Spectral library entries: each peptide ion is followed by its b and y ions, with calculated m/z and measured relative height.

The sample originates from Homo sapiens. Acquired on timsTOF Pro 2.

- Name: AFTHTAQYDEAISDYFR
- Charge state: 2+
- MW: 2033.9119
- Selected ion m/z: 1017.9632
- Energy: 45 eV
|mz|Relative intensity|Ion|
|-----|-----|-----|
|457.219|43|b(4)|
|485.251|66|y(3)|
|558.267|100|b(5)|
|629.304|80|b(6)|
|687.310|22|y(5)|
|757.363|53|b(7)|
|800.394|44|y(6)|
|871.431|46|y(7)|
|1000.473|64|y(8)|
|1035.453|35|b(9)|
|1115.500|48|y(9)|
|1164.496|47|b(10)|
|1235.533|79|b(11)|
|1278.564|66|y(10)|
|1348.617|69|b(12)|
|1406.622|54|y(11)|
//

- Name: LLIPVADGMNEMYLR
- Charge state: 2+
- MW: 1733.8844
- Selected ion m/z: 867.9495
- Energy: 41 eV
|mz|Relative intensity|Ion|
|-----|-----|-----|
|536.381|70|b(5)|
|582.307|71|y(4)|
|607.418|100|b(6)|
|825.392|52|y(6)|
|956.433|26|y(7)|
|1013.454|94|y(8)|
|1128.481|80|y(9)|
|1153.592|67|b(11)|
|1199.518|81|y(10)|
|1395.640|98|y(12)|
//

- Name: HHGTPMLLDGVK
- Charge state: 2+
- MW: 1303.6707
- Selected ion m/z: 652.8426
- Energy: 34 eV
|mz|Relative intensity|Ion|
|-----|-----|-----|
|275.125|90|b(2)|
|418.230|70|y(4)|
|433.194|46|b(4)|
|530.247|75|b(5)|
|661.287|83|b(6)|
|872.491|100|y(8)|
|887.456|60|b(8)|
|1002.483|65|b(9)|
|1030.560|77|y(10)|
|1059.504|41|b(10)|
|1158.572|57|b(11)|
|1167.619|59|y(11)|
//

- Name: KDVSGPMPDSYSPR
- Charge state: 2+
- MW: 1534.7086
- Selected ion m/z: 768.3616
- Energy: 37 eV
|mz|Relative intensity|Ion|
|-----|-----|-----|
|609.299|49|y(5)|
|715.344|38|b(7)|
|821.379|59|y(7)|
|927.424|53|b(9)|
|1049.472|49|y(9)|
|1106.494|100|y(10)|
|1193.526|54|y(11)|
//

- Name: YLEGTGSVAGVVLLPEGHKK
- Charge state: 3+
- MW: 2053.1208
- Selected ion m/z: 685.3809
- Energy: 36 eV
|mz|Relative intensity|Ion|
|-----|-----|-----|
|277.155|34|b(2)|
|404.737|75|y(7)++|
|406.197|45|b(3)|
|469.288|47|y(4)|
|588.859|65|y(11)++|
|673.911|59|y(13)++|
|695.383|100|y(6)|
|745.938|66|y(15)++|
|807.388|49|b(8)|
|808.468|34|y(7)|
|878.425|44|b(9)|
|889.494|76|y(18)++|
|921.552|35|y(8)|
|935.447|26|b(10)|
|946.036|57|y(19)++|
|1020.620|42|y(9)|
|1133.584|33|b(12)|
|1247.747|29|y(12)|
//

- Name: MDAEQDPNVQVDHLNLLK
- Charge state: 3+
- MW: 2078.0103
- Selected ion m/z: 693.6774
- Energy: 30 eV
|mz|Relative intensity|Ion|
|-----|-----|-----|
|247.075|26|b(2)|
|318.112|32|b(3)|
|447.154|31|b(4)|
|540.314|46|y(9)++|
|575.213|36|b(5)|
|589.848|39|y(10)++|
|600.408|67|y(5)|
|690.240|42|b(6)|
|695.396|100|y(12)++|
|752.910|88|y(13)++|
|816.939|49|y(14)++|
|852.494|27|y(7)|
|881.460|52|y(15)++|
|901.336|26|b(8)|
|916.979|52|y(16)++|
|966.960|28|b(17)++|
|974.492|21|y(17)++|
|1000.404|41|b(9)|
//

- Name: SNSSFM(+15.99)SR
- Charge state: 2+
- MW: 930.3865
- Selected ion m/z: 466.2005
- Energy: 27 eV
|mz|Relative intensity|Ion|
|-----|-----|-----|
|262.151|87|y(2)|
|289.114|75|b(3)|
|409.186|36|y(3)|
|556.255|48|y(4)|
|643.287|46|y(5)|
|730.319|100|y(6)|
//

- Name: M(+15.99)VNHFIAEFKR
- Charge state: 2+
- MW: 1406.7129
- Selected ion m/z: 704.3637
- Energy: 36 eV
|mz|Relative intensity|Ion|
|-----|-----|-----|
|361.154|34|b(3)|
|645.281|100|b(5)|
|763.446|55|y(6)|
|910.515|45|y(7)|
|1047.573|39|y(8)|
|1233.609|49|b(10)|
//

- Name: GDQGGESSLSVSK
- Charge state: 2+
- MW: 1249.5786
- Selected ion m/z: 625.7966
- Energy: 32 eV
|mz|Relative intensity|Ion|
|-----|-----|-----|
|358.136|49|b(4)|
|420.245|93|y(4)|
|533.329|99|y(5)|
|544.200|48|b(6)|
|620.361|57|y(6)|
|631.232|70|b(7)|
|707.393|55|y(7)|
|836.436|74|y(8)|
|893.457|100|y(9)|
|950.479|69|y(10)|
|1017.448|59|b(11)|
//

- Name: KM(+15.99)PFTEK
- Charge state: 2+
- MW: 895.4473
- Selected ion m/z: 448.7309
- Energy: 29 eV
|mz|Relative intensity|Ion|
|-----|-----|-----|
|377.203|33|y(3)|
|520.259|23|b(4)|
|524.271|30|y(4)|
|621.307|58|b(5)|
|621.324|100|y(5)|
|750.349|40|b(6)|
|768.360|69|y(6)|
//